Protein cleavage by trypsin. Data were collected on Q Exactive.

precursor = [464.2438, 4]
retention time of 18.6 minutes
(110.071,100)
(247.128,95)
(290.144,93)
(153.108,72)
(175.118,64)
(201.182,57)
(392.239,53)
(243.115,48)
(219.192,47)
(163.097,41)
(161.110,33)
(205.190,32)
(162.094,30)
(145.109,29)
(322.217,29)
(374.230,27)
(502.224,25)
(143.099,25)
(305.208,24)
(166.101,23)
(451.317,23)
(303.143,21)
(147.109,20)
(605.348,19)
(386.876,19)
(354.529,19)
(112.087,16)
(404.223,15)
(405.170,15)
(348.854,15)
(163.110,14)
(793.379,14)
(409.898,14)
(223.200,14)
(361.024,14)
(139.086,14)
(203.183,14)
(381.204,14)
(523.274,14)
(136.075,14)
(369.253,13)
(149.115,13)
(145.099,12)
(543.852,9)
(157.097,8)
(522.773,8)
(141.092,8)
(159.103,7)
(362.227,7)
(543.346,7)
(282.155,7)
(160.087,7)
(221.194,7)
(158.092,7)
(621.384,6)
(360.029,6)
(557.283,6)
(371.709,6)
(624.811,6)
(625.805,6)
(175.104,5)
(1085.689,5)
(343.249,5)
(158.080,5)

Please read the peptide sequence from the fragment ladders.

The neutral mass of the precursor (m/z 464.2438, 4+) is 1852.946 Da.

y series, C-terminal residue first, counted from water plus a proton (19.018):
y1 175.118: +156.100 = R
y2 290.144: +115.026 = D
y3 405.170: +115.026 = a mass that would fit D
y4 502.224: +97.054 = P
y 793.379: +291.155 = a gap of unknown composition
Intact peptide (MH+) less the final y ion: 1060.57 = a gap of unknown composition

Reading from the N-terminal end, the b series starts at a proton (1.007):
b1 392.239: +391.232 = S with the terminal +304.21
b3 605.348: +213.109 = a gap that fits G + R, or N + V (order open)

Across the two ladders, b 605.348 to the complement of y 793.379: 456.23 = a gap of unknown composition

Result: (+304.21)-S[213.109 Da][456.23 Da][291.155 Da]P[115.026 Da]DR, incomplete where a mass is shown.

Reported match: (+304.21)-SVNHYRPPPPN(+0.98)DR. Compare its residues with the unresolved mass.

VN accounts for the 213.109 gap (calc. 213.111).
HYR accounts for the 456.23 gap (calc. 456.223).
PPP accounts for the 291.155 gap (calc. 291.158).
N(+0.98) accounts for the 115.026 gap (calc. 115.027).
Its calculated mass is 1852.949 Da, and the precursor gives 1852.946.

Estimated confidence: very strong
Fragment matches:
H immonium 110.071
y2 290.144
y1 175.118
b1 392.239
y4 502.224
cleaved tag 305.208
b3 605.348
b7^3+ 386.876
b6^3+ 354.529
R-NH3 immonium 112.087
y3 405.170
y7 793.379
Y immonium 136.075
b6-NH3^2+ 522.773
y1-NH3 158.092
b4^2+ 371.709